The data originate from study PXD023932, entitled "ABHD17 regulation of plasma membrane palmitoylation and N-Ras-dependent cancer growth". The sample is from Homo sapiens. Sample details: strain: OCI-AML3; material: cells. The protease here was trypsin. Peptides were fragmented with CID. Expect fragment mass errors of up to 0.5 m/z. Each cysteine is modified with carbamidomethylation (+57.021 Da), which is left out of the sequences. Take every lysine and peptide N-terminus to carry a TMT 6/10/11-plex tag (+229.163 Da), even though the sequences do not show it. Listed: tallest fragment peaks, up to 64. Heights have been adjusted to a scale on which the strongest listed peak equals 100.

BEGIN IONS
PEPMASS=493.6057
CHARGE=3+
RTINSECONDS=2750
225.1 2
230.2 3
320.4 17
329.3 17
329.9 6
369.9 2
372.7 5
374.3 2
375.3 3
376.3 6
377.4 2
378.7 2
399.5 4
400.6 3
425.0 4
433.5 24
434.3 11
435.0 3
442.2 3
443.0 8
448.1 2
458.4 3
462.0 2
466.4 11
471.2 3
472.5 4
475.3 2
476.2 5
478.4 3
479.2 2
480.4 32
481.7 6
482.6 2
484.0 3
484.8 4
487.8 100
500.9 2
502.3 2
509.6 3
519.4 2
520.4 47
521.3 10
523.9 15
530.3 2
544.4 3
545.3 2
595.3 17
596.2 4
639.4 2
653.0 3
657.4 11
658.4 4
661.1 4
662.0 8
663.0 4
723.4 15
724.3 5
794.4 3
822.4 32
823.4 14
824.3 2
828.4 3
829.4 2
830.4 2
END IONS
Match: SYDQVHSGK, 0.99
Modified residues: only the fixed ones; Theoretical neutral mass: 1477.7931 Da; Precursor mass error: +1.5 ppm; Intensity explained: 71%; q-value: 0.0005; Taxon: Homo sapiens; Order not fixed by the main ion series: S1-D3
Fragment assignments:
mz,ion
320.4,y4-H2O++
329.3,y4++
376.3,y1
433.5,y2
443.0,y6++
480.4,b6++ or b2
487.8,p-H2O+++
502.3,y3-H2O
520.4,y3
521.3,y3 isotope
523.9,b7++
595.3,b3
596.2,b3 isotope
657.4,y4
658.4,y4 isotope
723.4,b4
724.3,b4 isotope
822.4,b5
823.4,b5 isotope